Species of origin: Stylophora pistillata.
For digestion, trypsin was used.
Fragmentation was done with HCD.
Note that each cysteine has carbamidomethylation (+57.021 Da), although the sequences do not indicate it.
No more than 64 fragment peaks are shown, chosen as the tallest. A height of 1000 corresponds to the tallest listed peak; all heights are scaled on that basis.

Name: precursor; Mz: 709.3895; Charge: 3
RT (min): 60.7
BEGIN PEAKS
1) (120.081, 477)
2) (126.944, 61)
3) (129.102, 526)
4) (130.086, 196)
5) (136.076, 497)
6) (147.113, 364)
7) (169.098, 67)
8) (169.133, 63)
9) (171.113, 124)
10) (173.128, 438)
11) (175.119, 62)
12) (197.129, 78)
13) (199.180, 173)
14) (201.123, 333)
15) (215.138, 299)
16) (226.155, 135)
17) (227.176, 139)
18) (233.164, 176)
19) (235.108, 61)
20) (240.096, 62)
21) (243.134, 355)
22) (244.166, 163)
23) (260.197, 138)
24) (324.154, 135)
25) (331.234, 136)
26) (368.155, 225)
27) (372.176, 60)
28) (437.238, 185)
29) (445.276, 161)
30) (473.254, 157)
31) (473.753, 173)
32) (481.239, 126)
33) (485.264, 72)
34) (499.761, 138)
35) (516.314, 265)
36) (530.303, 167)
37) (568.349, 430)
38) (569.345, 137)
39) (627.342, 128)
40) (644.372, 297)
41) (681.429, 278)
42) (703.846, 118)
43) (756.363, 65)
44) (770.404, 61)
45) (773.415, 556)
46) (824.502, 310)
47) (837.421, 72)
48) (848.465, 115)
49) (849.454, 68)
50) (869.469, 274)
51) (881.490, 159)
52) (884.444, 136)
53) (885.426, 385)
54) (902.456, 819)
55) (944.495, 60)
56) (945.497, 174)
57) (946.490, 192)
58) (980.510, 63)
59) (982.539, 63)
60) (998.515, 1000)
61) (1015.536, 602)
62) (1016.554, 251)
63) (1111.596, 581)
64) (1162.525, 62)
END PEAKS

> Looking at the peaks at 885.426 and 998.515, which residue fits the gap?
Measured gap 113.089 versus residue mass 113.084: a match to leucine or isoleucine (L/I).

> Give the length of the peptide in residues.
20 residues long.

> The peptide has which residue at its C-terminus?
Lysine [K].

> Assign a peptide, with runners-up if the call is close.
- SLDDPKTAGLILEEQANALK (confidence 0.90)

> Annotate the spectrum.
{"129.102": "y1-H2O", "130.086": "y1-NH3", "147.113": "y1", "171.113": "internal GL", "173.128": "a2", "199.180": "internal LI-CO", "201.123": "b2", "215.138": "internal LE-CO", "226.155": "internal PK", "227.176": "internal LI", "243.134": "internal LE", "260.197": "y2", "331.234": "y3", "372.176": "internal LEE", "445.276": "y4", "485.264": "internal ILEE", "499.761": "b10++", "516.314": "y5", "568.349": "internal PKTAGL", "627.342": "y6-NH3", "644.372": "y6", "773.415": "y7", "884.444": "y8-H2O", "885.426": "b9", "902.456": "y8", "980.510": "b10-H2O", "998.515": "b10", "1015.536": "y9", "1111.596": "b11"}

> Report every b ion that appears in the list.
b2, b9, b10 and b11.